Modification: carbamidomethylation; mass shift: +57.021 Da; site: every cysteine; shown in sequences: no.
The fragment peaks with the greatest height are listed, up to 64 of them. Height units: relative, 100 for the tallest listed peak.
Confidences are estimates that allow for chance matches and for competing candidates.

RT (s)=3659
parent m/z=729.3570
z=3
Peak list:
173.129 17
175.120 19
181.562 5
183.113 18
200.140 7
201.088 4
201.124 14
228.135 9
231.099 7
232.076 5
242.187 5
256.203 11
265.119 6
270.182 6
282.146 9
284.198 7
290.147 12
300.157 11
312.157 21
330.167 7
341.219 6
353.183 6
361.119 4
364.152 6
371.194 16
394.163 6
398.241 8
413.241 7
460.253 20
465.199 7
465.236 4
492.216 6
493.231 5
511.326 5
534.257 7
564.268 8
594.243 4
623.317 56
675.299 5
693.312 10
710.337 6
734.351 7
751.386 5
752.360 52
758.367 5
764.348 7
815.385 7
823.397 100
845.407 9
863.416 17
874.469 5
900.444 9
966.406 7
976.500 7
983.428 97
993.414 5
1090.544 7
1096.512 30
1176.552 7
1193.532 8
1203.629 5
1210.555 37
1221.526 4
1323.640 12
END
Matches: {"VTEYAEK[+42.0106]LNLCAEYK[+42.0106]DR": "very likely, 90%"}
PTMs: acetylation on K7 and acetylation on K15
Calculated mass: 2185.0361 Da
Explained intensity: 87%
Bonds covered: 15 of 16
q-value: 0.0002
From protein: V-type proton ATPase catalytic subunit A (VMA1, P17255)
Taxon: Saccharomyces cerevisiae
Precursor neutral mass: 2185.049 Da
Stretches of unproven order: V1-T2
Fragment ions: 175.12: y1+, 290.15: y2+, 460.25: y3+, 623.32: y4+, 752.36: y5+, 823.40: y6+, 983.43: y7+, 492.22: y7++, 1096.51: y8+, 1210.56: y9+, 1323.64: y10+, 201.12: b2+, 330.17: b3+, 493.23: b4+, 564.27: b5+, 693.31: b6+, 863.42: b7+, 976.50: b8+, 1090.54: b9+, 1203.63: b10+, 734.35: y5-H2O+, 966.41: y7-NH3+, 1193.53: y9-NH3+, 183.11: b2-H2O+, 675.30: b6-H2O+, 845.41: b7-H2O+, 173.13: a2+, 465.24: a4+, 200.14: LN-CO internal, 201.09: AE internal, 228.14: LN internal, 231.10: TE internal, 232.08: CA internal, 256.20: K[+42.0106]L-CO internal, 282.15: EK[+42.0106]-H2O internal, 284.20: K[+42.0106]L internal, 300.16: EK[+42.0106] internal, 341.22: LNL internal, 353.18: AEK[+42.0106]-H2O internal, 361.12: CAE internal, 364.15: EYA internal, 371.19: AEK[+42.0106] internal, 394.16: TEY internal, 398.24: K[+42.0106]LN internal, 413.24: EK[+42.0106]L internal, 465.20: TEYA internal, 511.33: K[+42.0106]LNL internal, 534.26: YAEK[+42.0106] internal

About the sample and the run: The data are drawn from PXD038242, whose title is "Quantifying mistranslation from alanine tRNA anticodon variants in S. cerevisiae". Source organism: Saccharomyces cerevisiae. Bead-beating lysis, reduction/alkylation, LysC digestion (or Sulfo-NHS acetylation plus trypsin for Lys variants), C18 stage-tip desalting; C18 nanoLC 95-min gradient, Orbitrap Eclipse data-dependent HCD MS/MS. Conditions of this sample: material: cells; medium: medium lacking leucine and uracil. The proteins were cleaved with trypsin. Acquisition: HCD on Orbitrap Eclipse.